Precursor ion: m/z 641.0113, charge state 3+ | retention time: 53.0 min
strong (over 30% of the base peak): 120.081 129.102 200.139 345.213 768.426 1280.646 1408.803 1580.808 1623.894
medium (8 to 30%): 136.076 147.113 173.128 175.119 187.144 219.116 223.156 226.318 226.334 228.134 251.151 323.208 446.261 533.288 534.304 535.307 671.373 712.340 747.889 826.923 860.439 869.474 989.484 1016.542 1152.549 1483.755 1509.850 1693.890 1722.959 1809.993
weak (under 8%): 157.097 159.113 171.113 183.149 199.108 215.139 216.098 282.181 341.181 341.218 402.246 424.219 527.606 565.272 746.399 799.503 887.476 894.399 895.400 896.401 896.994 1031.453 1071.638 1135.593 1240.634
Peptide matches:
1) QVLPSGVSHFTPPQTPTK	0.99
Monoisotopic mass: 1920.0105 Da
Mass error: +0.8 ppm
Matched intensity: 47%
Cleavages seen: 11 of 17
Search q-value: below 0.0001
Species: Rattus norvegicus
Neutral mass: 1920.012 Da
Residues the ladder does not order: Q1-V2, S5-V7, T11-P12, P13-Q14, P16-T17
Peak labels:
| m/z | ion |
|---|---|
| 147.11 | y1 |
| 345.21 | y3 |
| 446.26 | y4 |
| 671.37 | y6 |
| 869.47 | y8 |
| 1016.54 | y9 |
| 1240.63 | y11 |
| 1483.76 | y14 |
| 1580.81 | y15 |
| 527.61 | y15(3+) |
| 1693.89 | y16 |
| 228.13 | b2 |
| 341.22 | b3 |
| 768.43 | b8 |
| 129.10 | y1-H2O |
| 323.21 | b3-H2O |
| 887.48 | b9-H2O |
| 1135.59 | b11-H2O |
| 200.14 | a2 |
| 341.18 | PSGV internal |
| 424.22 | TPPQ internal |
| 565.27 | PSGVSH internal |
| 120.08 | imm(F) |
Likely co-fragmented peptide: LSVNTPNNRQPLTITVR [z=3] - y1 175.12, y7 799.50, y12 1408.80, y13 1509.85, y14 1623.89, y15 1722.96, y16 1809.99

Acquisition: The biological material was derived from Rattus norvegicus. Experimental condition: strain: Brown Norway; material: visual cortex; treatment: orchiectomy. The proteins were cleaved with trypsin. Run on Orbitrap Exploris 480.